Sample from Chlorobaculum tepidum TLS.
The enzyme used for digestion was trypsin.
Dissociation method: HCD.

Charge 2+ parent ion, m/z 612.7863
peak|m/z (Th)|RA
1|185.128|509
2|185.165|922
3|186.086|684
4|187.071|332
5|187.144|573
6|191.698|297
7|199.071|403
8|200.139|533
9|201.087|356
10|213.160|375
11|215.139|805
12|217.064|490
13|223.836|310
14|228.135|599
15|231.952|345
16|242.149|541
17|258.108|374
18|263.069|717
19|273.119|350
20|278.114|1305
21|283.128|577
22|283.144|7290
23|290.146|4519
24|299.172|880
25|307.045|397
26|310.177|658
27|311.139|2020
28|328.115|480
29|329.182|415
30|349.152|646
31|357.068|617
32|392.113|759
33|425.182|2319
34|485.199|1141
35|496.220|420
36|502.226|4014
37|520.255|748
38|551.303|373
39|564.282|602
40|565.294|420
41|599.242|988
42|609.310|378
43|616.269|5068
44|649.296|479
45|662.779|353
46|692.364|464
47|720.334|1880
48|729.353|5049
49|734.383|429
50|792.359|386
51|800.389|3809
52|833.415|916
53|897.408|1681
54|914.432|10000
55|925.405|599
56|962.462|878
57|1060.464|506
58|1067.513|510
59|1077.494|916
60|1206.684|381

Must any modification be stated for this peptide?
No, none.

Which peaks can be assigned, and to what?
y2 at 290.146 | y4 at 502.226 | y5 at 616.269 | y6 at 729.353 | y7 at 800.389 | y8 at 914.432 | y9 at 1077.494 | b2 at 311.139 | b3 at 425.182 | b4 at 496.220 | b5 at 609.310 | y2-NH3 at 273.119 | y4-NH3 at 485.199 | y5-NH3 at 599.242 | y8-NH3 at 897.408 | y9-NH3 at 1060.464 | a2 at 283.144 | AL internal at 185.128 | NA internal at 186.086 | LN-CO internal at 200.139 | LN internal at 228.135 | YN internal at 278.114 | NAL internal at 299.172 | PDD internal at 328.115 | YNA internal at 349.152

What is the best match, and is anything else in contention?
FYNALNPDDR 0.99

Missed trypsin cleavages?
Missed sites: 0.

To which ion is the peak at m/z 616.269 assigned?
The peak at m/z 616.269 is assigned to y5, which represents the last 5 residues (NPDDR), charge 1+.